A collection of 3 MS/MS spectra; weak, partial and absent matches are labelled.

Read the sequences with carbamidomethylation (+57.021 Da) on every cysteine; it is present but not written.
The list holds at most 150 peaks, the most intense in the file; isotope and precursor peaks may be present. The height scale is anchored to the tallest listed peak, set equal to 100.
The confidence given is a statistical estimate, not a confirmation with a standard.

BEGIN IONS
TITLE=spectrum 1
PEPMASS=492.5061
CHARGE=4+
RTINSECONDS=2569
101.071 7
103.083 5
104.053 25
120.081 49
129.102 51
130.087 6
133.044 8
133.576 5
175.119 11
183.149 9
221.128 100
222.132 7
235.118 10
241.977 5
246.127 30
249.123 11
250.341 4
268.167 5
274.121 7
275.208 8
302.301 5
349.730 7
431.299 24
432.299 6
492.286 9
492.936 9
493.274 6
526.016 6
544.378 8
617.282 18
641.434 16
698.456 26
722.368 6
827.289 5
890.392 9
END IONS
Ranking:
1) TFCIPHGGGGPGMGPIGVKK [90%]
Fragment assignments: M immonium 104.053, F immonium 120.081, y1-18 129.102, y1-17 130.087, C(cam) immonium 133.044, a2 221.128, a2 13C 222.132, internal-PH 235.118, internal-CI-28 246.127, b2 249.123, internal-GPI 268.167, internal-CI 274.121, y2 275.208, y7^2+ 349.730, y4 431.299, y4 13C 432.299, y5 544.378, y6 641.434, y7 698.456

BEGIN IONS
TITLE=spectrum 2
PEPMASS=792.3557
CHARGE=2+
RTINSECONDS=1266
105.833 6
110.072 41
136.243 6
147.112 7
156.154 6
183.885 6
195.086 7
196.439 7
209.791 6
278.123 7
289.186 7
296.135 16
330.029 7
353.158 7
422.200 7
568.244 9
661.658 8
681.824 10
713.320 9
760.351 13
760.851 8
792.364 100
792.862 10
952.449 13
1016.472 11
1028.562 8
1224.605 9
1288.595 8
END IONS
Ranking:
1) SAHGTNPASAHMAGM[Oxidation]K [60%]
2) SAHGTNPASAHM[Oxidation]AGMK [30%]
Fragment assignments, taking the likeliest candidate: H immonium 110.072, y1 147.112, internal-HG 195.086, b3-18 278.123, b3 296.135, b4 353.158, y4 422.200, b6 568.244, y14^2+ 713.320, p-64^2+ 760.351, p-64^2+ 13C 760.851, y10 1016.472, y13 1288.595

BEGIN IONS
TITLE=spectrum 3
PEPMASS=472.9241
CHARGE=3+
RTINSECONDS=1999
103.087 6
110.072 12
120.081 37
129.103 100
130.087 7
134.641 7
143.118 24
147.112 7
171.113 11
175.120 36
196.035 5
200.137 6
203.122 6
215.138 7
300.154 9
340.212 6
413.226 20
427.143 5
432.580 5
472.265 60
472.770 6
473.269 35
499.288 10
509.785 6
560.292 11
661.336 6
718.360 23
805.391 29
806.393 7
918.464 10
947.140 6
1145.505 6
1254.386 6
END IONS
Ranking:
1) AKGLEISGTFTHR [99%]
Fragment assignments: H immonium 110.072, b3-18^2+ 120.081, internal-GL-28 143.118, internal-GL 171.113, y1 175.120, b2 200.137, internal-GLE 300.154, y3 413.226, b5 499.288, y4 560.292, y5 661.336, y6 718.360, y7 805.391, y7 13C 806.393, y8 918.464

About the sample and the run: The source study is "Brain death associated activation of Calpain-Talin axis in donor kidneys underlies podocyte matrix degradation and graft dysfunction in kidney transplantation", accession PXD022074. The sample is from Homo sapiens. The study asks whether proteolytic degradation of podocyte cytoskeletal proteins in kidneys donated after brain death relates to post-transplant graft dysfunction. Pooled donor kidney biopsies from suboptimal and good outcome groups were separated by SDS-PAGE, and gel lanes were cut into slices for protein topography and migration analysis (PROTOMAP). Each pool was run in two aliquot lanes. Sample conditions: run type: fraction series; material: kidney cortex biopsy, pooled; fraction: gel slice 07. The digesting enzyme was trypsin. The mass spectrometer was Q Exactive HF.